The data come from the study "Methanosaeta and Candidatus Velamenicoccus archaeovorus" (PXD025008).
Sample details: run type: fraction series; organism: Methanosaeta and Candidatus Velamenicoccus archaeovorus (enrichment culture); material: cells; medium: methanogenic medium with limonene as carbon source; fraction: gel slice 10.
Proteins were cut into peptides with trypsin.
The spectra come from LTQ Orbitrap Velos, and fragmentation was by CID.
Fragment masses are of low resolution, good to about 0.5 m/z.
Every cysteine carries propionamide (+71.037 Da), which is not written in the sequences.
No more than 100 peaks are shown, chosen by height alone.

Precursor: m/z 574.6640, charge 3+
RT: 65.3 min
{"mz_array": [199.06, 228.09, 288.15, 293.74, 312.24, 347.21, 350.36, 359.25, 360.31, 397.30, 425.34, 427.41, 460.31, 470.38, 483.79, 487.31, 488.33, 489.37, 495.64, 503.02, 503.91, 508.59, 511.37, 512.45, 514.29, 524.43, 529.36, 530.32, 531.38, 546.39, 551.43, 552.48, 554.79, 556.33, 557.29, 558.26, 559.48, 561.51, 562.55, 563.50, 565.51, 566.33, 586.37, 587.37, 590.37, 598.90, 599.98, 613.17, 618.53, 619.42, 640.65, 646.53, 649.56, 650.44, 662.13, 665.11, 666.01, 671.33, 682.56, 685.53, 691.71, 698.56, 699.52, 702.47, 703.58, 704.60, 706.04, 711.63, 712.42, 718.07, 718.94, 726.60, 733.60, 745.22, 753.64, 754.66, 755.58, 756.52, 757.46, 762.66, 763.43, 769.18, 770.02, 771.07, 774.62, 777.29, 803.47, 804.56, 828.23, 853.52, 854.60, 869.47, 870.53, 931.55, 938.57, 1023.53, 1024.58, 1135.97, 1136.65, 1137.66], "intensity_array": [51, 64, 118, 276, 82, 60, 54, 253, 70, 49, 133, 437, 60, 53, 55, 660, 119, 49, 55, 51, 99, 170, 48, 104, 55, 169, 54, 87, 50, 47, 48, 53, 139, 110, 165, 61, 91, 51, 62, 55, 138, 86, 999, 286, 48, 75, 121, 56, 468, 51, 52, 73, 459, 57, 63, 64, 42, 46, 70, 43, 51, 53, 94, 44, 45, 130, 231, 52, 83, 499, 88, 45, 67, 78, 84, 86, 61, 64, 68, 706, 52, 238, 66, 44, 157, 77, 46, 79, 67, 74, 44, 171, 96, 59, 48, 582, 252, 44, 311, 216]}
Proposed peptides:
  VVLIVDDDPGIVQALR [very strong]
PTMs: none | Elemental formula: C77H132N20O24 | Calculated mass: 1720.9723 Da | Precursor mass error: -1.3 ppm | Backbone bonds with an ion: 12 of 15 | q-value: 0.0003
What each peak is: 288.15 is y2 | 359.25 is y3 | 487.31 is y4 | 586.37 is y5 | 293.74 is y5(2+) | 699.52 is y6 | 756.52 is y7 | 853.52 is y8 | 427.41 is y8(2+) | 599.98 is y11(2+) | 649.56 is y12(2+) | 706.04 is y13(2+) | 762.66 is y14(2+) | 199.06 is b2 | 312.24 is b3 | 425.34 is b4 | 524.43 is b5 | 869.47 is b8 | 483.79 is b9(2+) | 1023.53 is b10 | 512.45 is b10(2+) | 1136.65 is b11 | 618.53 is b12(2+) | 718.07 is b14(2+) | 774.62 is b15(2+) | 753.64 is y14-H2O(2+) | 360.31 is y3+i | 488.33 is y4+i | 587.37 is y5+i | 854.60 is y8+i | 870.53 is b8+i | 1024.58 is b10+i | 1137.66 is b11+i